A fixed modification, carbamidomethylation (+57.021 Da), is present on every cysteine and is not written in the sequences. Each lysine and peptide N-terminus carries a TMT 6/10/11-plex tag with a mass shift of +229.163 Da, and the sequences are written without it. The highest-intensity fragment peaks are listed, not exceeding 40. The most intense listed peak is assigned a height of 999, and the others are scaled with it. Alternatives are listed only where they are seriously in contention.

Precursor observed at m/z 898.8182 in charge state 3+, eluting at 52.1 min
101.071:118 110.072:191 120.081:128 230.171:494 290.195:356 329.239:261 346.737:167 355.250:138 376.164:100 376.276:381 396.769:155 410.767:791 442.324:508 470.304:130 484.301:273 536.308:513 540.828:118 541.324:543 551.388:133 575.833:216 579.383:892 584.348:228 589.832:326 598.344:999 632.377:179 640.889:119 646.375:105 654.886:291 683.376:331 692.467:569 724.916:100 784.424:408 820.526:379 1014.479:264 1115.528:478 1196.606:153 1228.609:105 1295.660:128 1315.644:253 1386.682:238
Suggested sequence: VIHLQFNNIASITDDTFCK
Match confidence: 99%
Mods: only the fixed ones
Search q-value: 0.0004
Protein match: Mimecan (OGN, P20774)
Residues: 238-256
Organism: Homo sapiens
Stretches of unproven order: none
Peak annotations:
- y(1), 376.276
- y(2), 536.308
- y(3), 683.376
- y(4), 784.424
- y(6), 1014.479
- y(7), 1115.528
- y(8), 1228.609
- y(9), 1315.644
- y(10), 1386.682
- b(1), 329.239
- b(2), 442.324
- b(3), 579.383
- b(3)^2+, 290.195
- b(4), 692.467
- b(4)^2+, 346.737
- b(5), 820.526
- b(5)^2+, 410.767
- b(6)^2+, 484.301
- b(7)^2+, 541.324
- b(8)^2+, 598.344
- b(9)^2+, 654.886
- b(8)-NH3^2+, 589.832
- b(9)-NH3^2+, 646.375
- b(11)-H2O^2+, 724.916
- a(3), 551.388
- int FNN, 376.164
- Imm-Q, 101.071
- Imm-H, 110.072
- Imm-F, 120.081
- whole tag, 230.171

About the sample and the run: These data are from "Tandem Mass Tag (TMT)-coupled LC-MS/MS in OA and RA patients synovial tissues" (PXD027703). Source species: Homo sapiens. Proteolysis was carried out with trypsin. Instrument: Q Exactive, HCD.